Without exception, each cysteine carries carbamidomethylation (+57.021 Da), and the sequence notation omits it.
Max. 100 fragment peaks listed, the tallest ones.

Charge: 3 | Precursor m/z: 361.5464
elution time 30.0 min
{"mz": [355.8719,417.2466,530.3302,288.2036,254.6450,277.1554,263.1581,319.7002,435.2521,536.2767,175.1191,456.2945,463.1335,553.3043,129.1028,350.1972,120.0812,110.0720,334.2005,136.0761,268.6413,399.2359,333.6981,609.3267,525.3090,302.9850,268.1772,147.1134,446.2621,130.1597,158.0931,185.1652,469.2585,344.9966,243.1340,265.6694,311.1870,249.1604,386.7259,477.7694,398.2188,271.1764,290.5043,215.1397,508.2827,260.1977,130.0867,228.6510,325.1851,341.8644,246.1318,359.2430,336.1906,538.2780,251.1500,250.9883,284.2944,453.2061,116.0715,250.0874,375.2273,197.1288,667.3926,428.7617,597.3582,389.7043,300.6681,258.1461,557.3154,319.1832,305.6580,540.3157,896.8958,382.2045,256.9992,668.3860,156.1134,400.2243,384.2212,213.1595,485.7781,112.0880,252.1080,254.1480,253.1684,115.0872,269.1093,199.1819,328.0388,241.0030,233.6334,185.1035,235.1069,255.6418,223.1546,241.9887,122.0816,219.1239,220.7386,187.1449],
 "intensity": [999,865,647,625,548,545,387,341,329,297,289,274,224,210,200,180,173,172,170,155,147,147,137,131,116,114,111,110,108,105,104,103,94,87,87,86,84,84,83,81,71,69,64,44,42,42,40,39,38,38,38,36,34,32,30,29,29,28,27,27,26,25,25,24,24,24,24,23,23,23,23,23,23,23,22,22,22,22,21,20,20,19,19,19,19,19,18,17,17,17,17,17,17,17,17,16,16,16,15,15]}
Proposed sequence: KRMHLELR
Confidence: very strong, 99%
PTMs: none
Elemental formula: C46H83N17O11S
Precursor error: -0.5 ppm
Cleavages seen: 6 of 7
Protein: Triacylglycerol hydrolase DDHD2 (DDHD2, O94830)
Protein positions: 569-576
Measured neutral mass: 1081.617 Da
Peak identities: Imm-H at 110.0720; Imm-R-NH3 at 112.0880; y1-NH3 at 158.0931; y1 at 175.1191; int(LE-CO) at 215.1397; int(HL-CO) at 223.1546; int(LE) at 243.1340; int(HL) at 251.1500; y4++ at 265.6694; b2-NH3 at 268.1772; b4-NH3++ at 268.6413; int(MH) at 269.1093; y2-NH3 at 271.1764; b4++ at 277.1554; y2 at 288.2036; b5-NH3++ at 325.1851; b5++ at 333.6981; y5++ at 334.2005; precursor-NH3+++ at 355.8719; b6-NH3++ at 389.7043; b6++ at 398.2188; y3-H2O at 399.2359; y3-NH3 at 400.2243; y3 at 417.2466; y7-NH3++ at 469.2585; y7++ at 477.7694; a4 at 525.3090; y4 at 530.3302; b4-NH3 at 536.2767; b4 at 553.3043; y5 at 667.3926

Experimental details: This one is from Homo sapiens. Protein digestion was performed with trypsin. Fragmentation used: HCD.